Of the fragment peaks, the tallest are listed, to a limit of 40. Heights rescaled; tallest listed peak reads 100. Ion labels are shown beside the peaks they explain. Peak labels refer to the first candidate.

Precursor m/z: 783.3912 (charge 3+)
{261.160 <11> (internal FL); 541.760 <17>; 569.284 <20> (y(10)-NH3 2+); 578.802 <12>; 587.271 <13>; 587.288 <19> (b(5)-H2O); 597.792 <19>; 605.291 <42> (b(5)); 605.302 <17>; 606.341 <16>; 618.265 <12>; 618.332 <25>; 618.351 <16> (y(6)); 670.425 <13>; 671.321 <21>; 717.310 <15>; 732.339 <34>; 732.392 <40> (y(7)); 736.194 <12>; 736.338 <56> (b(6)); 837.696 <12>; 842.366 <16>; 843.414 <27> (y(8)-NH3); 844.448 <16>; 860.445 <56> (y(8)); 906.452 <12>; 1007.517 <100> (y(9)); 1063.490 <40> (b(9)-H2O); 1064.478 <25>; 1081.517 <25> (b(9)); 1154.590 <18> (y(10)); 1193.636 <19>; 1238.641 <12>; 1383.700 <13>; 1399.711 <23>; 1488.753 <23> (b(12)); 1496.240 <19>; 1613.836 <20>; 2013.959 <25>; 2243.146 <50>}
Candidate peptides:
  [+57.0215]-FEISAMPTFLFFQNGEVVSK (0.20)
  FE[+57.0215]ISAMPTFLFFQNGEVVSK (0.15)
Observed mass: 2347.152 Da

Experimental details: The digest was prepared with trypsin. Precursors were fragmented using CID; instrument: autoflex.